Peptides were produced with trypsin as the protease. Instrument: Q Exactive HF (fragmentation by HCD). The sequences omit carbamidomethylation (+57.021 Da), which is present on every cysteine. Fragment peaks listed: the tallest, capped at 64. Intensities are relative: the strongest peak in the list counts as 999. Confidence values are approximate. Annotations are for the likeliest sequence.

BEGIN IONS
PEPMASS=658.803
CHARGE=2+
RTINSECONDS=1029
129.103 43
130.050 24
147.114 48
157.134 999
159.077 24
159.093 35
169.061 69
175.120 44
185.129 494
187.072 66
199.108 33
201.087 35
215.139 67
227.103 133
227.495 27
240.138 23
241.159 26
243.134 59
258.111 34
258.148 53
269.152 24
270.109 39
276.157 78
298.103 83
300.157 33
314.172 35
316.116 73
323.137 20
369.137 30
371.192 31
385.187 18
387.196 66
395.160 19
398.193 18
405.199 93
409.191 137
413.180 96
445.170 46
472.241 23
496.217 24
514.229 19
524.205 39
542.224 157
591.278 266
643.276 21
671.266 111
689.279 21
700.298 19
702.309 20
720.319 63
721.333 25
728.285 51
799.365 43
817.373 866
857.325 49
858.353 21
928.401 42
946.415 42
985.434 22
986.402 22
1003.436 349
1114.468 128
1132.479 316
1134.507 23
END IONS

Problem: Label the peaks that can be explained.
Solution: y1-H2O = 129.103, y1 = 147.114, a2 = 157.134, internal EG-CO = 159.077, W immonium = 159.093, internal EG-H2O = 169.061, b2 = 185.129, internal EG = 187.072, internal EP-CO = 199.108, internal LE-CO = 215.139, internal EP = 227.103, internal LE = 243.134, y2-H2O = 258.148, y2 = 276.157, internal EGE-H2O = 298.103, internal LEG = 300.157, b3 = 314.172, internal EGE = 316.116, b4 = 371.192, y3 = 405.199, y6²⁺ = 409.191, internal PEW = 413.180, internal EWE = 445.170, internal EPEW = 542.224, y4 = 591.278, internal PEWEE = 671.266, y5-H2O = 702.309, y5 = 720.319, y6-H2O = 799.365, y6 = 817.373, y7-H2O = 928.401, y7 = 946.415, y8-H2O = 985.434, y8-NH3 = 986.402, y8 = 1003.436, y9-H2O = 1114.468, y9 = 1132.479

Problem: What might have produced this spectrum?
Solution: ALEGEPEWEEK
P(correct): 99%

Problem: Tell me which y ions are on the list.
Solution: y1, y2, y3, y4, y5, y6, y7, y8 and y9.

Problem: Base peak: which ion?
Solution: That's a2 at m/z 157.134, in other words the first 2 residues (AL), charge 1+, minus CO.

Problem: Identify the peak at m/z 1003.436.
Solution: m/z 1003.436, ion y8, the last 8 residues (GEPEWEEK), charge 1+.

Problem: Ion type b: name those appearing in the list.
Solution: b2, b3 and b4.